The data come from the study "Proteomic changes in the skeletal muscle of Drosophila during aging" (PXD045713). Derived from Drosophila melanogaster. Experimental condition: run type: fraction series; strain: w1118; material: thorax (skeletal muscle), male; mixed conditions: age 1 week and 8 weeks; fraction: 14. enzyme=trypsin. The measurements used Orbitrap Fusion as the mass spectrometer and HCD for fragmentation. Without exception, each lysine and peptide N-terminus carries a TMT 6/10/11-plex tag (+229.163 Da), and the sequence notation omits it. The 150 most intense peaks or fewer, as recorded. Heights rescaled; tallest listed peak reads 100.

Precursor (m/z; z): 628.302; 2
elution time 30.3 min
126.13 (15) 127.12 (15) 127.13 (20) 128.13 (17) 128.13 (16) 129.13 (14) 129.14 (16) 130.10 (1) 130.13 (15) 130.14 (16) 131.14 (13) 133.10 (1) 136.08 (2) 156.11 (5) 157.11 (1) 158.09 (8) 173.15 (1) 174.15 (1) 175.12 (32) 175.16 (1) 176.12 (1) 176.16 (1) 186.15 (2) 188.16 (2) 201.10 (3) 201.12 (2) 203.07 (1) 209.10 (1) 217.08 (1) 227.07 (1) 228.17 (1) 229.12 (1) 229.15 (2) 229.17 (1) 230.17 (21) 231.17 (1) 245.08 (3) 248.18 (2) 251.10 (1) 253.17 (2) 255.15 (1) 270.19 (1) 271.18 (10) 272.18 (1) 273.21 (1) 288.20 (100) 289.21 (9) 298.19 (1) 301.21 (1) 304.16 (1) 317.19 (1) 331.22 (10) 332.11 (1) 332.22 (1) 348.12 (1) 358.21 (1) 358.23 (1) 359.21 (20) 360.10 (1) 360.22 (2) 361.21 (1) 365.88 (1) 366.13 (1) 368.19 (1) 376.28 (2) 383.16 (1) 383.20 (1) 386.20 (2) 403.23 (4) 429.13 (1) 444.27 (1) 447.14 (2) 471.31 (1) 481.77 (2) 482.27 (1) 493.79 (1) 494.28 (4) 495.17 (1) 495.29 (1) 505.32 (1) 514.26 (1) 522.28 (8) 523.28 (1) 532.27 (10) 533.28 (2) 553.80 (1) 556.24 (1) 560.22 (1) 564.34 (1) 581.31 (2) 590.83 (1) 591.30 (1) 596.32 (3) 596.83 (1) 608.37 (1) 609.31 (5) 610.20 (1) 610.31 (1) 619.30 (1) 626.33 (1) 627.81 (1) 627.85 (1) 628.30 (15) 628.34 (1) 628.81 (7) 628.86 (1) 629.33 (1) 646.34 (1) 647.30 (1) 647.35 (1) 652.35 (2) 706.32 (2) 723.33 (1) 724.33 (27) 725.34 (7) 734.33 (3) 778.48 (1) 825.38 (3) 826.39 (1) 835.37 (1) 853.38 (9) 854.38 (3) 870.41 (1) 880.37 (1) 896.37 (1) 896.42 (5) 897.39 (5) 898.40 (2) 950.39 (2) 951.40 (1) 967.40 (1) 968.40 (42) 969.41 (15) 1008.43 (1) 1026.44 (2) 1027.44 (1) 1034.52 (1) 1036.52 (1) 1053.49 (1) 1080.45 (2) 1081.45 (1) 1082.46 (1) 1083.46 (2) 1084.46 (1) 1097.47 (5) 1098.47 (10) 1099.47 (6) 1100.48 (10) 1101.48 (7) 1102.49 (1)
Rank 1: EYSDEDLR, 0.99
Theoretical neutral mass: 1254.5931 Da; Bond coverage: 7 of 7; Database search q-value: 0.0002; Measured neutral mass: 1254.589 Da
Identified fragments: y2 288.20 | b6 968.40 | y1 175.12 | b4 724.33 | tag ion 230.17 | reporter 127.13 | b1 359.21 | reporter 128.13 | reporter 130.14 | reporter 129.14 | reporter 128.13 | precursor++ 628.30 | reporter 130.13 | reporter 127.12 | reporter 126.13 | b6 isotope 969.41 | reporter 129.13 | reporter 131.14 | y2-NH3 271.18 | a1 331.22 | y4 532.27 | b5 853.38 | y2 isotope 289.21 | b2 522.28 | y1-NH3 158.09 | precursor++ isotope 628.81 | b4 isotope 725.34 | y7 897.39 | b3 609.31 | a2 494.28 | y3 403.23 | a5 825.38 | internal-DE 245.08 | y6 734.33 | b5 isotope 854.38 | b6-H2O 950.39 | immonium Y 136.08 | internal-DL-CO 201.12 | y7 isotope 898.40 | internal-SDED 447.14 | b4-H2O 706.32 | y3-NH3 386.20 | a3 581.31 | y4 isotope 533.28 | b1 isotope 360.22 | internal-DED 360.10 | y1 isotope 176.12 | y5 647.30 | b2 isotope 523.28 | y2-H2O 270.19 | tag ion isotope 231.17 | b3-H2O 591.30 | a5 isotope 826.39 | internal-YSD 366.13 | y1-H2O 157.11 | a1 isotope 332.22 | internal-SD 203.07 | y4-H2O 514.26 | a2 isotope 495.29 | b3 isotope 610.31 | precursor-H2O++ 619.30 | y2-NH3 isotope 272.18 | internal-YS 251.10 | b6-H2O isotope 951.40 | internal-DE-CO 217.08 | internal-DE-H2O 227.07 | internal-YSDE 495.17 | internal-YSD-H2O 348.12 | internal-SDE 332.11 | internal-DL 229.12 | y7-NH3 880.37 | b5-H2O 835.37